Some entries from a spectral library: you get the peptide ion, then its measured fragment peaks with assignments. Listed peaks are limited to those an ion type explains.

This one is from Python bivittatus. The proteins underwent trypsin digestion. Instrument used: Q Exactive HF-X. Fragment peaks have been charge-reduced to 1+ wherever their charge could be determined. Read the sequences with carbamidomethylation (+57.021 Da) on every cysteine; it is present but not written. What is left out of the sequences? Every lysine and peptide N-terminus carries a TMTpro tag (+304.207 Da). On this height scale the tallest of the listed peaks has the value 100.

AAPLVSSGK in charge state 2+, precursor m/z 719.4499
183.149	5	int(PL-CO)
211.144	7	int(PL)
305.215	24	intact tag
310.212	4	int(PLV)
348.257	24	a1
376.252	96	b1
419.294	16	a2
447.289	96	b2
451.320	16	y1
508.342	21	y2
544.342	7	b3
595.374	25	y3
629.432	12	a4
657.426	32	b4
682.406	57	y4
728.499	8	a5
756.494	31	b5
781.475	25	y5
843.527	10	b6
894.558	6	y6
930.558	5	b7
991.611	68	y7
1062.648	23	y8
1437.895	100	prec
Estimated confidence: 0.99

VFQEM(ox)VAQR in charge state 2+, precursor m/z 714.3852
158.092	17	y1-NH3
175.119	100	y1
286.152	23	y2-NH3
305.215	39	intact tag
374.215	15	y3
376.288	40	a1
404.283	73	b1
551.352	25	b2
556.321	37	y5-CH4SO
679.410	37	b3
808.453	49	b4
813.422	13	y7-CH4SO
891.491	31	b5-CH4SO
955.489	15	b5
960.490	55	y8-CH4SO
990.560	15	b6-CH4SO
Estimated confidence: 0.99

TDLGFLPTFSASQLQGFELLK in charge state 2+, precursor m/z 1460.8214
305.215	6	intact tag
406.263	9	b1
451.320	50	y1
521.290	43	b2
564.405	22	y2
634.373	21	b3
677.489	18	y3
691.396	26	b4
788.521	4	y4-H2O
806.531	14	y4
810.469	26	a5
838.463	83	b5
923.552	15	a6
951.547	100	b6
1010.621	33	y6
1121.656	10	y7-NH3
1138.681	14	y7
1149.646	6	b8
1251.769	11	y8
1278.702	3	b9-H2O
1296.717	6	b9
1379.820	6	y9
1383.746	5	b10
1454.786	5	b11
1466.856	11	y10
1537.886	6	y11
1541.816	4	b12
1624.921	7	y12
1669.869	5	b13
1782.957	4	b14
1953.072	4	y15-NH3
1970.093	29	y15
2920.632	26	prec
Estimated confidence: 0.99